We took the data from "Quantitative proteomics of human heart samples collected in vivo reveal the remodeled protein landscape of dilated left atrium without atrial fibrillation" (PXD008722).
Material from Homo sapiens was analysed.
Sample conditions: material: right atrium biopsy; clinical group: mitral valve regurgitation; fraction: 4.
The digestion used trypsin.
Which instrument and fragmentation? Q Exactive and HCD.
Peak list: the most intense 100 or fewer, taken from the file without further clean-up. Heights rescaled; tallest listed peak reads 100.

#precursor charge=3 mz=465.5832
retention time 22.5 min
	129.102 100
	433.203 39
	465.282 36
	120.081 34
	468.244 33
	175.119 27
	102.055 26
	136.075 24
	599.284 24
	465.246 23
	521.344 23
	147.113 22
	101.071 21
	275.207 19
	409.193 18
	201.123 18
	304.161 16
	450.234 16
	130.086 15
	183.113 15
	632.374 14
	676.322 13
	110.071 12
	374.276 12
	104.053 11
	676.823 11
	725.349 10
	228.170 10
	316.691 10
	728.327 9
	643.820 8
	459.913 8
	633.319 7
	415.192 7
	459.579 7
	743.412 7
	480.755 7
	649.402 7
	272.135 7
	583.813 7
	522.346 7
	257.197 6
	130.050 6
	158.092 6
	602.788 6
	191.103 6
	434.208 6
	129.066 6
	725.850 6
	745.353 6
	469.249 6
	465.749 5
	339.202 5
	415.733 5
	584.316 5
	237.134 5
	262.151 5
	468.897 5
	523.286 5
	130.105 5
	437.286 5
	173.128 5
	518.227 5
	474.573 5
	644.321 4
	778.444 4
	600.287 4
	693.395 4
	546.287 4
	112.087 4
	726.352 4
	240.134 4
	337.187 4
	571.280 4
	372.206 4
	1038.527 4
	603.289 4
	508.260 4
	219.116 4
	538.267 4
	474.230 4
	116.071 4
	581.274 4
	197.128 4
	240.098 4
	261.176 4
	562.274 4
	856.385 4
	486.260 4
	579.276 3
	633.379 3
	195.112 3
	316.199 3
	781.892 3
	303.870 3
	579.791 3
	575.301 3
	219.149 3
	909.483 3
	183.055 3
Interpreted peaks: 147.113: y1, 275.207: y2, 374.276: y3, 521.344: y4, 261.176: y4²⁺, 649.402: y5, 778.444: y6, 909.483: y7, 1038.527: y8, 583.813: y9²⁺, 486.260: b4, 129.102: y1-H2O, 130.086: y1-NH3, 257.197: y2-H2O, 632.374: y5-NH3, 316.691: y5-NH3²⁺, 575.301: y9-NH3²⁺, 339.202: b3-H2O, 468.244: b4-H2O, 599.284: b5-H2O, 728.327: b6-H2O, 856.385: b7-H2O, 102.055: a1, 201.123: a2, 459.579: precursor-H2O³⁺, 518.227: internal KEME, 101.071: imm. Q, 104.053: imm. M, 120.081: imm. F, 130.105: y1-H2O iso1, 459.913: precursor-H2O³⁺ iso1, 469.249: b4-H2O iso1, 522.346: y4 iso1, 584.316: y9²⁺ iso1, 600.287: b5-H2O iso1, 633.379: y5-NH3 iso1
Sequence: EVKEMEQFVKK (0.99)
Modifications: none | Precursor mass error: +0.2 ppm | Taxon: Homo sapiens | Measured neutral mass: 1393.728 Da | Order not shown by the fragments: E1-V2